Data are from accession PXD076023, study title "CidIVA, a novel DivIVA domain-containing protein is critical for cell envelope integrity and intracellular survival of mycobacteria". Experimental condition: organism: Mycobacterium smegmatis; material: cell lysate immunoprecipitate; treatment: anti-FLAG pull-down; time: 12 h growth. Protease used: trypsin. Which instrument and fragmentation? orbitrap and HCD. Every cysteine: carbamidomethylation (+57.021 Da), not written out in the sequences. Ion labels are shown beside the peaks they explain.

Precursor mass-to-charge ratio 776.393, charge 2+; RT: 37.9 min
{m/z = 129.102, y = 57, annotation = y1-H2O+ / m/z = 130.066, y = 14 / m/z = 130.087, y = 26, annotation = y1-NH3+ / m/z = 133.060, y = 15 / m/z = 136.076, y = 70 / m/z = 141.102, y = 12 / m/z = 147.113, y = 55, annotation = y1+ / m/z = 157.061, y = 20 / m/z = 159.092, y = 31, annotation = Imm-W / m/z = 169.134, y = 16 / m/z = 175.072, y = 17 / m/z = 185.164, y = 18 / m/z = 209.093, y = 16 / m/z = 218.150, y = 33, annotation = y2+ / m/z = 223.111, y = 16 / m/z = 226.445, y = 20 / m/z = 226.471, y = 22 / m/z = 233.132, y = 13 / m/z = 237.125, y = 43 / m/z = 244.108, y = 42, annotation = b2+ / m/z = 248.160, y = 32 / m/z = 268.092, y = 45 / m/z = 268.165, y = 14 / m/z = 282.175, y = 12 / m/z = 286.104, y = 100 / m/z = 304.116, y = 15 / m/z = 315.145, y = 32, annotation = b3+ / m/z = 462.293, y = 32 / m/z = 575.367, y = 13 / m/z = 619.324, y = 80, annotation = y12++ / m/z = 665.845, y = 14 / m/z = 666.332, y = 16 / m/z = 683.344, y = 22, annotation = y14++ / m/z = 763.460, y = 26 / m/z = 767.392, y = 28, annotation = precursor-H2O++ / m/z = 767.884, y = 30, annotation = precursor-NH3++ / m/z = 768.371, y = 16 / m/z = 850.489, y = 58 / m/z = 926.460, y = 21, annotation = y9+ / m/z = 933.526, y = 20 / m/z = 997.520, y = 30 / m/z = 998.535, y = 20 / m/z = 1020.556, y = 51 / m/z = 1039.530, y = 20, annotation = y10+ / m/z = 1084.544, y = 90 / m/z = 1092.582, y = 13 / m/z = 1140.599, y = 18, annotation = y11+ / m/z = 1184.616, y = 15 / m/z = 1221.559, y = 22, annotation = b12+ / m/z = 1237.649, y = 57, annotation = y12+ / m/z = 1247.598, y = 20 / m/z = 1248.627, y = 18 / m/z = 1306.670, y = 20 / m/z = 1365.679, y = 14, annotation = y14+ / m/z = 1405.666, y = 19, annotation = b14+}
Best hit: WGAPTITNDGVSIAK and a sodium ion in place of a proton (+21.982 Da), position not fixed by the fragments
Assignment confidence: 0.90
Alternatives: -
Observed mass: 1550.771 Da